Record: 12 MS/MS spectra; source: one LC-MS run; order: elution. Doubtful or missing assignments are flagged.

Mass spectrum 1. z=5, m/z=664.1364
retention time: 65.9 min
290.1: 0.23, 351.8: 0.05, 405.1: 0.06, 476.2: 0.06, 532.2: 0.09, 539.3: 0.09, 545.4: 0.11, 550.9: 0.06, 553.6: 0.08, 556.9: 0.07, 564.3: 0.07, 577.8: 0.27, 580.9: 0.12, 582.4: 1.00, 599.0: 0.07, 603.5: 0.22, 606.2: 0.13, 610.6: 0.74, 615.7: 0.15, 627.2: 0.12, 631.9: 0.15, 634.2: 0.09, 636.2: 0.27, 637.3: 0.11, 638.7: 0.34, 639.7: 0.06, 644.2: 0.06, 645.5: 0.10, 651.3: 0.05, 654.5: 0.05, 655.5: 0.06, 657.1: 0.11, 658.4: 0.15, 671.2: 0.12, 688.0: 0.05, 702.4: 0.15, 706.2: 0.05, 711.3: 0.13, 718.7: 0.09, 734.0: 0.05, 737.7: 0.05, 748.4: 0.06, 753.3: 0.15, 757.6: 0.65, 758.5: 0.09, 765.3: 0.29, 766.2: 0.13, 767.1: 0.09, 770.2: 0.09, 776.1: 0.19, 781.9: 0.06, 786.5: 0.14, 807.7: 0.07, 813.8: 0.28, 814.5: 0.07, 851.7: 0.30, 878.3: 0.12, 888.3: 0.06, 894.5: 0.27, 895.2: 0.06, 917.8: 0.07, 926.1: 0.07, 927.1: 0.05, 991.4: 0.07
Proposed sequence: [+229.1629]-LVTDLTK[+229.1629]VHTEC[+57.0215]C[+57.0215]HGDLLEC[+57.0215]ADDR isolated at M+1
How sure: firm
Peak annotations: y2 (290.1), y3 (405.1), y4 (476.2), y5 (636.2), y6 (765.3), y7 (878.3), y8 (991.4), y10++ (582.4), b4 (658.4), b17+++ (813.8), y5 M+1 (637.3), y6 M+1 (766.2)

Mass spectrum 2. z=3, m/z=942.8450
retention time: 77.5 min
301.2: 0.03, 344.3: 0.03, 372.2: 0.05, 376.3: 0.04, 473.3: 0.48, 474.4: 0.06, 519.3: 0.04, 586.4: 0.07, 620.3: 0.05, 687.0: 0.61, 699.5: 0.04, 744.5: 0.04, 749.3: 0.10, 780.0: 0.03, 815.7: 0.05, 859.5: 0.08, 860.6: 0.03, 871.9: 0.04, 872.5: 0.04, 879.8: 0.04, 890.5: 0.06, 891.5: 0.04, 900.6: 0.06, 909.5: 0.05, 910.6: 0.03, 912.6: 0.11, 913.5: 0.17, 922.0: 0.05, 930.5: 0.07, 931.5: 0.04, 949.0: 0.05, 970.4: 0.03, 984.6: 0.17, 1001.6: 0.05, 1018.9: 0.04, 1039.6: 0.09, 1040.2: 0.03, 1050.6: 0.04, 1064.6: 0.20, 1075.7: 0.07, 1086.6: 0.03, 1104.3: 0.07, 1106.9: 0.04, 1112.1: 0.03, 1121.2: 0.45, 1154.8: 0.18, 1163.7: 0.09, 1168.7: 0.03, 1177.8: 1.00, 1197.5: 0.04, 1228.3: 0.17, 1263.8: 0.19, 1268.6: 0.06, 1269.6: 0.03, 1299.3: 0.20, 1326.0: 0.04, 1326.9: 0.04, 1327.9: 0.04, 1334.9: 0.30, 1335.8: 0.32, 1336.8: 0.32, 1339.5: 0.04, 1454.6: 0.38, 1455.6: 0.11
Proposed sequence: no peptide assigned

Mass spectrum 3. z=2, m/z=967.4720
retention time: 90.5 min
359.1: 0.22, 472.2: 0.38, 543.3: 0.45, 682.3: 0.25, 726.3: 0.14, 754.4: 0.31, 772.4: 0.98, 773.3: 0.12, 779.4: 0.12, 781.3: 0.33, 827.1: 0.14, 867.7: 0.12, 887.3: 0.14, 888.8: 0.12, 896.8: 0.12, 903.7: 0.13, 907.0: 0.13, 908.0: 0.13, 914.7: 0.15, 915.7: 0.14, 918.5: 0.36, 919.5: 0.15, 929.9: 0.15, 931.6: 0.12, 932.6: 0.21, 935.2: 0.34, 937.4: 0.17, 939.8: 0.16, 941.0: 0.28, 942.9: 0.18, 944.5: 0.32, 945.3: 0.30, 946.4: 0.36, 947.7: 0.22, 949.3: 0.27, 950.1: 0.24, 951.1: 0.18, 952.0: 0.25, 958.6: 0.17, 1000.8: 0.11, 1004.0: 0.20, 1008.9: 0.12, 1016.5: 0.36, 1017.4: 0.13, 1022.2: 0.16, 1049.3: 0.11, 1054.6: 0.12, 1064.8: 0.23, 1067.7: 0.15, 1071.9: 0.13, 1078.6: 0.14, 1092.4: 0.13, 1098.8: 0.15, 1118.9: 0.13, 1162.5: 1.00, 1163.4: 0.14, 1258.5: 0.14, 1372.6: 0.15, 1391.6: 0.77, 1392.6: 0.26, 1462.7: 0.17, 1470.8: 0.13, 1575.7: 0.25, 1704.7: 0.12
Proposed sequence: [+229.1629]-ELAPYDEN[+0.9840]WFYTR
How sure: firm
Peak annotations: y5 (772.4), y6 (887.3), y7 (1016.5), y10 (1391.6), y11 (1462.7), y12 (1575.7), b1 (359.1), b2 (472.2), b3 (543.3), b6 (918.5), b8 (1162.5), y5-H2O (754.4), precursor-H2O++ (958.6), y5 M+1 (773.3), b6 M+1 (919.5), y7 M+1 (1017.4), b8 M+1 (1163.4), y10 M+1 (1392.6)

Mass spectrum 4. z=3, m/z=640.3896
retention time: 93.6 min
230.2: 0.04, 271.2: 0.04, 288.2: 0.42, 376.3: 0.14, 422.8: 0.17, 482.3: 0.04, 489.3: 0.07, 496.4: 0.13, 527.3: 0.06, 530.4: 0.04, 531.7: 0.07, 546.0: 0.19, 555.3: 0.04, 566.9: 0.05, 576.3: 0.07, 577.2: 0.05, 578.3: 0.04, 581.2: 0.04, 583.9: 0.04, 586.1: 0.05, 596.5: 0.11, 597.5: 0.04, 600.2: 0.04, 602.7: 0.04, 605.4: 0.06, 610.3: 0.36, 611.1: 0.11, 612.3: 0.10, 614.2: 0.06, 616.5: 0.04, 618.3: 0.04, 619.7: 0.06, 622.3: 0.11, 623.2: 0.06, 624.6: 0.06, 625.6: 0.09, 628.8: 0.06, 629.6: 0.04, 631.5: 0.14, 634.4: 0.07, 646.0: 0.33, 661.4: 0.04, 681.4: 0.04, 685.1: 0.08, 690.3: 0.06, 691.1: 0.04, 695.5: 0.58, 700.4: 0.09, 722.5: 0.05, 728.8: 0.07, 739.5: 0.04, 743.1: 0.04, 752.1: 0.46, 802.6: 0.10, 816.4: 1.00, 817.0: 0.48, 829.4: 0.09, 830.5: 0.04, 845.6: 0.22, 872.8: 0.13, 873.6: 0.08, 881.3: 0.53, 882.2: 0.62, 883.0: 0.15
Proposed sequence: [+229.1629]-GGK[+229.1629]E[+14.0157]FVEAVLELR
How sure: tentative
Peak annotations: y2 (288.2), y4 (530.4), y6 (700.4), y7 (829.4), b4++ (422.8), b5++ (496.4), b6++ (546.0), b8++ (646.0), b9++ (695.5), b10++ (752.1), b11++ (816.4), b7++ or y10++ (610.3), y7 M+1 (830.5)

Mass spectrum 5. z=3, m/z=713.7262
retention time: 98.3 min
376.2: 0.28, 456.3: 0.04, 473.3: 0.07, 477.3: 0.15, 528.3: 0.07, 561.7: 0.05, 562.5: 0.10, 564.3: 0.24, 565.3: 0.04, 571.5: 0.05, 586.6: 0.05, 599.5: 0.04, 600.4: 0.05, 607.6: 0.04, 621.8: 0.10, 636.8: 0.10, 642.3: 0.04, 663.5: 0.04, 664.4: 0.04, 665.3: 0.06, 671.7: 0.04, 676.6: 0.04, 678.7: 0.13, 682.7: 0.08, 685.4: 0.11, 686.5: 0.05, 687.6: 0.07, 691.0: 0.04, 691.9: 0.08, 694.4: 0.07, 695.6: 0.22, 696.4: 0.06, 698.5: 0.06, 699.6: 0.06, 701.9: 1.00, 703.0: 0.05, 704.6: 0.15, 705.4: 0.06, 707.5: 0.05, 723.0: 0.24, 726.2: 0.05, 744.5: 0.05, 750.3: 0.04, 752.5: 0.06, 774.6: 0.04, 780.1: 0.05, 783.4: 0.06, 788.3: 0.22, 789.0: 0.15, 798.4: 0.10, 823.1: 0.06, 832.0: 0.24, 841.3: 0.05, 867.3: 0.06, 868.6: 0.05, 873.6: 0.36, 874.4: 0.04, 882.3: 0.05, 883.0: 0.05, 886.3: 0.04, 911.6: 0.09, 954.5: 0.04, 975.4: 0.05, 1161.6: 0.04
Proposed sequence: [+229.1629]-VIN[+0.9840]QILTEMDGMSTK[+229.1629]
How sure: fair
Competing matches: [+229.1629]-VINQ[+0.9840]ILTEMDGMSTK[+229.1629] (speculative)
The peaks do not settle the modification site.
Peak annotations, assuming the first: y1 (376.2), y2 (477.3), y3 (564.3), y5 (752.5), y6 (867.3), b5 (798.4), b6 (911.6), b9++ (636.8), b10++ (694.4), b11++ (723.0), b12++ (788.3), b13++ (832.0), b8-H2O++ (562.5), b14-H2O++ (873.6), b4 or b10-H2O++ (685.4), y3 M+1 (565.3)

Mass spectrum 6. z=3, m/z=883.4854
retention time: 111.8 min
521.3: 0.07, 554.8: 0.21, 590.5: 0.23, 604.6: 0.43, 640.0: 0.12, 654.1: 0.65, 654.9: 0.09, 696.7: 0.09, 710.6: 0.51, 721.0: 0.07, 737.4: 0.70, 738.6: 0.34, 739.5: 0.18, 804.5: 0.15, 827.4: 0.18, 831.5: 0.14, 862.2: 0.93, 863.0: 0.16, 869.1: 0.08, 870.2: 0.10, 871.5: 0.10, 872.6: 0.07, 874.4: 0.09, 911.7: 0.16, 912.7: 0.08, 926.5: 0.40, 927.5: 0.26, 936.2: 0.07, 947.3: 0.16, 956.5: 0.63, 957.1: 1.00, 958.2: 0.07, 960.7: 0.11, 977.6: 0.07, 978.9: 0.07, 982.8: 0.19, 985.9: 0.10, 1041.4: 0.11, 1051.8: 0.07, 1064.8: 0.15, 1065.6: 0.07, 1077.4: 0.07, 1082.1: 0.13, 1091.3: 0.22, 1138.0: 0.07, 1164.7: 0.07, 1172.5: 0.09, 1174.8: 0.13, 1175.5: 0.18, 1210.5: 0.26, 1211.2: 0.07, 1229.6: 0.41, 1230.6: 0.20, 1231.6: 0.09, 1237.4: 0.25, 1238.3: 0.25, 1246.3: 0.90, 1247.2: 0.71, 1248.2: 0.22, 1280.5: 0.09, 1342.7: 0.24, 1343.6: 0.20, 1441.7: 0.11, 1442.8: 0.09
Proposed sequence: unassigned

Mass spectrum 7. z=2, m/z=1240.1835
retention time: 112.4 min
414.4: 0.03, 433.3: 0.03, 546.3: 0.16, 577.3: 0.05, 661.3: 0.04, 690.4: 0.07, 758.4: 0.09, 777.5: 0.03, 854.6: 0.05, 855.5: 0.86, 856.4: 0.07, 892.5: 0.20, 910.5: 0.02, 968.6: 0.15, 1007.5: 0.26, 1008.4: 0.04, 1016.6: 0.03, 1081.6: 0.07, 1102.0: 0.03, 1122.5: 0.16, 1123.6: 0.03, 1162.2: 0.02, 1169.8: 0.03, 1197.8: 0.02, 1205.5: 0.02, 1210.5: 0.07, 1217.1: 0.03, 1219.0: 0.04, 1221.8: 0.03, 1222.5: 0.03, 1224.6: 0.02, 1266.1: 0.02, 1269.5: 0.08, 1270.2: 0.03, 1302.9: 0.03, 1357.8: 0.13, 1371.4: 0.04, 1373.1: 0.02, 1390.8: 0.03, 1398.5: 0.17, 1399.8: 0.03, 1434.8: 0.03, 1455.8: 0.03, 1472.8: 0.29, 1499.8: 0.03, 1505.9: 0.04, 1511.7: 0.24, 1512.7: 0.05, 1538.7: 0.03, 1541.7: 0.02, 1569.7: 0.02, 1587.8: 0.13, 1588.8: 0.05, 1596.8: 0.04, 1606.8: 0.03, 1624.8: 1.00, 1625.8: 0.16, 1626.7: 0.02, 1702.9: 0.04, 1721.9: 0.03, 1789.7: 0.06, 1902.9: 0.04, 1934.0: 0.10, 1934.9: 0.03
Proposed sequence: [+229.1629]-ALYLSDN[+0.9840]DFEILPPDIGK[+229.1629]
How sure: firm
Peak annotations: y2 (433.3), y3 (546.3), y4 (661.3), y5 (758.4), y6 (855.5), y7 (968.6), y8 (1081.6), y9 (1210.5), y10 (1357.8), y11 (1472.8), y12 (1587.8), y13 (1702.9), y14 (1789.7), y15 (1902.9), b2 (414.4), b3 (577.3), b4 (690.4), b5 (777.5), b6 (892.5), b7 (1007.5), b8 (1122.5), b9 (1269.5), b10 (1398.5), b11 (1511.7), b12 (1624.8), b13 (1721.9), b15 (1934.0), y11-NH3 (1455.8), y12-H2O (1569.7), b12-H2O (1606.8), a12 (1596.8), y6 M+1 (856.4), b7 M+1 (1008.4), b8 M+1 (1123.6), b11 M+1 (1512.7), y12 M+1 (1588.8), b12 M+1 (1625.8), b15 M+1 (1934.9)

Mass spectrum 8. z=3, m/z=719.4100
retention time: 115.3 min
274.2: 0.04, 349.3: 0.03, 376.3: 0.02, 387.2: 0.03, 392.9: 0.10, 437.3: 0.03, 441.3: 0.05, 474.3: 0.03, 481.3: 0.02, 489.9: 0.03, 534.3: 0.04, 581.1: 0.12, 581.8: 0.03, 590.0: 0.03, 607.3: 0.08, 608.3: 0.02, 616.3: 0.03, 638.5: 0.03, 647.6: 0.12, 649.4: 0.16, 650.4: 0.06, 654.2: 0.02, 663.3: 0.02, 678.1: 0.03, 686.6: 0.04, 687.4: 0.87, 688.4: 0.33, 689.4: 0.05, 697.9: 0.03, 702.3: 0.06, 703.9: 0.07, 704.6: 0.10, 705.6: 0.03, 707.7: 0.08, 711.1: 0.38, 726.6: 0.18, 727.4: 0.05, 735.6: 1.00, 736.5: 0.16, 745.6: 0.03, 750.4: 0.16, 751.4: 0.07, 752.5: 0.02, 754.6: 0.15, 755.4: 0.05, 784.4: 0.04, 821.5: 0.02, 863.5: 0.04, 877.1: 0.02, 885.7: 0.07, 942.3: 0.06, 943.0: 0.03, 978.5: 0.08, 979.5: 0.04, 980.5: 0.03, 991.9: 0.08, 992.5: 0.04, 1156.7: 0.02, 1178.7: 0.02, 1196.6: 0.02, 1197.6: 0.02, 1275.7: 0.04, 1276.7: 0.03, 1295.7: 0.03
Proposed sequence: [+229.1629]-VTWAPPPSIDLTN[+0.9840]FLVR
How sure: firm
Peak annotations: y2 (274.2), y3 (387.2), y4 (534.3), y5 (649.4), y6 (750.4), y13++ (735.6), b3 (616.3), b4 (687.4), b5 (784.4), b5++ (392.9), b10++ (647.6), b11++ (703.9), b12++ (754.6), b16++ (991.9), y13-H2O++ (726.6), b9-H2O++ or y10-H2O++ (581.1), y8 or b7 (978.5), y5 M+1 (650.4), b4 M+1 (688.4), y6 M+1 (751.4)

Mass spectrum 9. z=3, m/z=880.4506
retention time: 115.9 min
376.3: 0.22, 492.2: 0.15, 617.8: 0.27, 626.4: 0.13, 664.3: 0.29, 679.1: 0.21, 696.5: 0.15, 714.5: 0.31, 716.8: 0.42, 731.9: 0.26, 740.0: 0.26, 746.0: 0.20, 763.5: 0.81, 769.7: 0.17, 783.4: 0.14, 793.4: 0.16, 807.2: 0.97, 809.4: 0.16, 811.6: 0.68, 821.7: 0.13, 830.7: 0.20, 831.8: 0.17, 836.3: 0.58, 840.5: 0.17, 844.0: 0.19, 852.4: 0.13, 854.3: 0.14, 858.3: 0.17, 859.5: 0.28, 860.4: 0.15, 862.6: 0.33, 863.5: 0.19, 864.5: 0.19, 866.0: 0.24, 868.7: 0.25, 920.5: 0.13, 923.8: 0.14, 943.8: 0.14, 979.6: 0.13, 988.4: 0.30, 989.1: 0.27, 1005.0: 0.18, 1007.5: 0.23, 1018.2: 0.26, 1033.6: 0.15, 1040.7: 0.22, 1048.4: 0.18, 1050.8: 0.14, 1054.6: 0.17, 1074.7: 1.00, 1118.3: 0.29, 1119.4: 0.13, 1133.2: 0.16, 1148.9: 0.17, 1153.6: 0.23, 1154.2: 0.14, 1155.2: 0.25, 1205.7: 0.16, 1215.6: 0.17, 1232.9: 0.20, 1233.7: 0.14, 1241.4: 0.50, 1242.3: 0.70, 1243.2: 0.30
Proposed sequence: [+229.1629]-TAFDEAIAELDTLNEESYK[+229.1629] + a sodium ion in place of a proton (+21.982 Da) (site open)
How sure: tentative
Peak annotations: y1 (376.3), y3 (626.4), y10++ (731.9), y15++ (988.4), y18++ (1155.2), b4 (664.3), b5 (793.4), b8 (1048.4), b16++ (1007.5)

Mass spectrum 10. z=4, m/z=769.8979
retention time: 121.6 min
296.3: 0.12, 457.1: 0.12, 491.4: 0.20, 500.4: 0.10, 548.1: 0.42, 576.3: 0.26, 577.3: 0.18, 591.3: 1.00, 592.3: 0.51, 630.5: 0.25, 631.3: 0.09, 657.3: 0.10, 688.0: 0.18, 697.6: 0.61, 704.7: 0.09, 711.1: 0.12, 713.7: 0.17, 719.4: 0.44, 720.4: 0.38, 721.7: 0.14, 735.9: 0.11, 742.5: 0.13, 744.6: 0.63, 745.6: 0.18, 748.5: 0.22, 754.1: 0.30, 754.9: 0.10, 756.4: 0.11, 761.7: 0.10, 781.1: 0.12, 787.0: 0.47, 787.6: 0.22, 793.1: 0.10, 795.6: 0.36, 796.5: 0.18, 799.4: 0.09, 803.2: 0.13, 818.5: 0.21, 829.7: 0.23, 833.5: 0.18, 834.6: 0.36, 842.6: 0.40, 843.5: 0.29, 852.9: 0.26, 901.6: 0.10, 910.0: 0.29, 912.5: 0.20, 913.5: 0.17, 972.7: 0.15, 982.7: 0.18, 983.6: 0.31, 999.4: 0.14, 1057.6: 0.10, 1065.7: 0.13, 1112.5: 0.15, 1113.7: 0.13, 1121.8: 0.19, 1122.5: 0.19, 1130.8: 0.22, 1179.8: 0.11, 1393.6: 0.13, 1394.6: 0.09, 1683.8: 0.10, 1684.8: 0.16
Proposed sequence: [+229.1629]-AYYN[+0.9840]GISLFNNPVPYWEVQPATFR
How sure: good
Peak annotations: y5 (591.3), y5++ (296.3), y6 (719.4), y7 (818.5), y11 (1393.6), y11++ (697.6), y13++ (795.6), y14++ (852.9), b4 (742.5), b5 (799.4), b6 (912.5), b7 (999.4), b8 (1112.5), b11++ (744.6), b12++ (793.1), b13 (1683.8), b13++ (842.6), b15++ (972.7), b16++ (1065.7), b18++ (1179.8), b13-H2O++ (833.5), y5 M+1 (592.3), b8 M+1 (1113.7), y11 M+1 (1394.6)

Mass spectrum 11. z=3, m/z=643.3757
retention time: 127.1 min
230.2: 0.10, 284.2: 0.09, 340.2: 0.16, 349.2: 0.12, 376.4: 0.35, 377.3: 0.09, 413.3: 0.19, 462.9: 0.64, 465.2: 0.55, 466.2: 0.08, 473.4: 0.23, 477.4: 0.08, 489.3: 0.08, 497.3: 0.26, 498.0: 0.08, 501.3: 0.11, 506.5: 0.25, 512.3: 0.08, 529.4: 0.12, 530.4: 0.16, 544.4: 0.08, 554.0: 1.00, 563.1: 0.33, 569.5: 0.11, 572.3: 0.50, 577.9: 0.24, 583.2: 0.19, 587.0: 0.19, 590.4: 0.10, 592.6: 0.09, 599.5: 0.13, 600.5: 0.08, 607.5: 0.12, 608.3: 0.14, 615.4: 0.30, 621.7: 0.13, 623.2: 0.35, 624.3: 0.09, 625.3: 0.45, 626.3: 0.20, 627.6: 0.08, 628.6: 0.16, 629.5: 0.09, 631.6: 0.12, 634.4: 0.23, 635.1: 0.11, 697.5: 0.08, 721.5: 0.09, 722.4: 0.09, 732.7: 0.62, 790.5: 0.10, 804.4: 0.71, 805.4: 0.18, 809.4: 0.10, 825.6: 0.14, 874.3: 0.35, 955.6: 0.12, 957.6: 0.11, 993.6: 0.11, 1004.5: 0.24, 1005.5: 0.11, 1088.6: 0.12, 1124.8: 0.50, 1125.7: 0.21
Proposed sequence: [+229.1629]-LLLQQVSLPELPGEY
How sure: good
Peak annotations: y4 (465.2), y7 (804.4), y9 (1004.5), b3 (569.5), b4 (697.5), b5 (825.6), b6++ (462.9), b7++ (506.5), b8 (1124.8), b8++ (563.1), b11++ (732.7), b13++ (809.4), b14++ (874.3), b7-H2O (993.6), b7-H2O++ (497.3), b8-H2O++ (554.0), y4 M+1 (466.2), y7 M+1 (805.4), y9 M+1 (1005.5), b8 M+1 (1125.7)

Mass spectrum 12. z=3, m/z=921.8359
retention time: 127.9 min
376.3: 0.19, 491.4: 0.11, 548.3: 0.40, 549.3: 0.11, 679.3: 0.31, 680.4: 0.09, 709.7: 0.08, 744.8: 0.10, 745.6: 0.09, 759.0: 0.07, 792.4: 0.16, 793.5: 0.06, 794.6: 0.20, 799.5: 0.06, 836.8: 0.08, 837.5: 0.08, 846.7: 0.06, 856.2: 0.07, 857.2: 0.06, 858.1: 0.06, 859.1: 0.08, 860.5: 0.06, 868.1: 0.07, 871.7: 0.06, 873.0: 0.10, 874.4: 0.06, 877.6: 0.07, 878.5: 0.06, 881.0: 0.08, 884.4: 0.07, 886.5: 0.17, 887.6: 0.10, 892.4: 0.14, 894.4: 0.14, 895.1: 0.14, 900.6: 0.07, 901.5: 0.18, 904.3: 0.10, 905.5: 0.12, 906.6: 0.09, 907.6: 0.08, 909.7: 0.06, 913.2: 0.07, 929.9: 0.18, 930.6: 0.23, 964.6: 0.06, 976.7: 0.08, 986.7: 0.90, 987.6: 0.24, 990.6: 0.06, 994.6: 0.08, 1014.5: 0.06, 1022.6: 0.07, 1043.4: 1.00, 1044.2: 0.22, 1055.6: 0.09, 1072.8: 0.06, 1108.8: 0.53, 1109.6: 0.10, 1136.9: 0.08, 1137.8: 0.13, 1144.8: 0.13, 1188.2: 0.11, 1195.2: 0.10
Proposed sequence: [+229.1629]-SIN[+0.9840]PDEAVAYGAAVQAAILMGDK[+229.1629]
How sure: fair
Competing matches: [+229.1629]-SINPDEAVAYGAAVQ[+0.9840]AAILMGDK[+229.1629] (speculative)
The peaks do not settle the modification site.
Peak annotations, assuming the first: y1 (376.3), y2 (491.4), y3 (548.3), y4 (679.3), y5 (792.4), y6 (905.5), y7 (976.7), y16++ (904.3), b6 (886.5), b15++ (859.1), b16++ (894.4), b17++ (929.9), b18++ (986.7), b19++ (1043.4), b20++ (1108.8), y3 M+1 (549.3), y4 M+1 (680.4), y5 M+1 (793.5), b6 M+1 (887.6)

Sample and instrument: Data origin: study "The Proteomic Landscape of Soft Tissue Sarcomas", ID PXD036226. The sample originates from Homo sapiens. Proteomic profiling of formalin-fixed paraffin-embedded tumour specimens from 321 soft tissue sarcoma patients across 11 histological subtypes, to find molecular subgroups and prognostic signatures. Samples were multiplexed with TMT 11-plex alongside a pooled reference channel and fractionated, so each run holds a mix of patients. FFPE deparaffinisation, heat lysis, FASP trypsin digestion, TMT 11-plex labelling with pooled reference (131C), high-pH reversed-phase fractionation into 10 fractions, nanoLC on C18 50 cm, Orbitrap Fusion Lumos SPS-MS3. Sample details: material: formalin-fixed paraffin-embedded tumour tissue; clinical group: soft tissue sarcoma; mixed: 10 sarcoma patient samples plus pooled reference; fraction: high-pH fraction 04. Digestion of the proteins employed trypsin. Spectra from Orbitrap Fusion Lumos, fragmentation method CID. Low-resolution MS/MS; allow 0.5 m/z on fragment masses.